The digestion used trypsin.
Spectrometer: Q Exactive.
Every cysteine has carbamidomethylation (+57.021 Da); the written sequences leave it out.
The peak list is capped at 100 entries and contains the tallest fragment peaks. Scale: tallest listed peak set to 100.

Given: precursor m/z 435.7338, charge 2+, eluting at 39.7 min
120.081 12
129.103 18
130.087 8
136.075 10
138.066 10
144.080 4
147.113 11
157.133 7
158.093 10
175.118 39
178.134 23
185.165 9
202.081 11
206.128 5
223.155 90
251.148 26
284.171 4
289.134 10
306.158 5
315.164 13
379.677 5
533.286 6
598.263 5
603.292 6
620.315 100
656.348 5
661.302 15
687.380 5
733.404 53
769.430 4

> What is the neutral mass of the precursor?
By the relation M = (m/z − 1.00728) × 2, M is 869.453 Da.

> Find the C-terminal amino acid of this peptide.
The residue is arginine (R).

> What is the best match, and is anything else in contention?
HISNLMR, 0.99

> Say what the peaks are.
158.093 [y1-NH3] | 175.118 [y1] | 202.081 [int. SN] | 223.155 [a2] | 251.148 [b2] | 289.134 [y2-NH3] | 306.158 [y2] | 315.164 [int. ISN] | 533.286 [y4] | 603.292 [y5-NH3] | 620.315 [y5] | 733.404 [y6]

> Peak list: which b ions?
b2.

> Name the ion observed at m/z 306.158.
That peak, m/z 306.158, is y2: the last 2 residues (MR), charge 1+.